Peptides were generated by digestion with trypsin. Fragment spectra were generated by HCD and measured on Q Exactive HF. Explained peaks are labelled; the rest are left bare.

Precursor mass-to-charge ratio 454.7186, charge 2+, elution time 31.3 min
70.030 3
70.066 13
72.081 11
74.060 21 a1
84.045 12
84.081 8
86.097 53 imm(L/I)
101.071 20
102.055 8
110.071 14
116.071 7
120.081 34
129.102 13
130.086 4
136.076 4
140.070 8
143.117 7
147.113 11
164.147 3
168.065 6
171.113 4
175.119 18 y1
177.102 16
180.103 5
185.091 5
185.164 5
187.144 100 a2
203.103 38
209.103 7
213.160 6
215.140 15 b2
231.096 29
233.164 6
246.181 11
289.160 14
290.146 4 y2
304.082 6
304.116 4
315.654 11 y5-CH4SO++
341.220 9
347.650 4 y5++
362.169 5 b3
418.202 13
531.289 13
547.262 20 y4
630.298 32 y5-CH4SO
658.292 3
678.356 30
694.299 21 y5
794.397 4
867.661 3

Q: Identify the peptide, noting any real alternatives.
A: TIM(+15.99)AWDR, probability 95%

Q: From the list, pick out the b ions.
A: b2 and b3.

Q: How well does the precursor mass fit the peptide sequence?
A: The theoretical value, m/z 454.7184, yields a relative error of +0.5 ppm.

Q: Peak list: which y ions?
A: y1, y2, y4 and y5.

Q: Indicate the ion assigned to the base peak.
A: At m/z 187.144 the ion is a2, which denotes the first 2 residues (TI), charge 1+, minus CO.